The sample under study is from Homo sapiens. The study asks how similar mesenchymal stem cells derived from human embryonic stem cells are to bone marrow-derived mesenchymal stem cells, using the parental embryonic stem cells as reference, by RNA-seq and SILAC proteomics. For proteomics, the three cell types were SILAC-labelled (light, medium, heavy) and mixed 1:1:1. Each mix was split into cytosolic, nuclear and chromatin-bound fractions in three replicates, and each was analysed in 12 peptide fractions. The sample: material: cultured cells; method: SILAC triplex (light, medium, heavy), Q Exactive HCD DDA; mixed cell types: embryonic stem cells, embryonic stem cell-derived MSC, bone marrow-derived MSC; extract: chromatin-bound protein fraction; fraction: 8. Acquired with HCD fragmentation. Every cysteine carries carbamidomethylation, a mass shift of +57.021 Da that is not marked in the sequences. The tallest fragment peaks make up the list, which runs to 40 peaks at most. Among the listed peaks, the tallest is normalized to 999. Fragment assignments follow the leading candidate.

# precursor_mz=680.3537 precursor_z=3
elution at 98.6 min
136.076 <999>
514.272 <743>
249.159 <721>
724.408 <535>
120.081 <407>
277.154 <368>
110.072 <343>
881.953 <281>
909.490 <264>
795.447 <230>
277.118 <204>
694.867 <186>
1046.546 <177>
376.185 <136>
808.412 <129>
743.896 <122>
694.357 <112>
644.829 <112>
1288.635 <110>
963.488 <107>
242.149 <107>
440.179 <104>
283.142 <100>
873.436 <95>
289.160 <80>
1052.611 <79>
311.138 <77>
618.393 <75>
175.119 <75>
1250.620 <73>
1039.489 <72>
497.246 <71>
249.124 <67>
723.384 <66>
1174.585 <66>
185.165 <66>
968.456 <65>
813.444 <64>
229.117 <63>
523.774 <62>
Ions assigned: 175.119 (y1) | 289.160 (y3) | 514.272 (y5) | 724.408 (y7) | 795.447 (y8) | 909.490 (y9) | 1046.546 (y10) | 523.774 (y10^2) | 1288.635 (y12) | 644.829 (y12^2) | 694.357 (y13^2) | 743.896 (y14^2) | 808.412 (y15^2) | 881.953 (y16^2) | 963.488 (y17^2) | 277.154 (b2) | 497.246 (y5-NH3) | 249.124 (y5-NH3^2) | 873.436 (y16-NH3^2) | 249.159 (a2) | 229.117 (int. EV) | 277.118 (int. FE) | 283.142 (int. YF-CO) | 311.138 (int. YF) | 376.185 (int. FEV) | 440.179 (int. YFE) | 110.072 (imm(H)) | 120.081 (imm(F)) | 136.076 (imm(Y))
Peptide: IYFEVVNQHNAPIPQGGR (0.99)
Modified residues: none
Chemical formula: C92H139N27O26
Error: +0.4 ppm
Matched intensity: 88%
Backbone bonds with an ion: 13 of 17
Residues the ladder does not order: N7-Q8, P12-I13, P14-Q15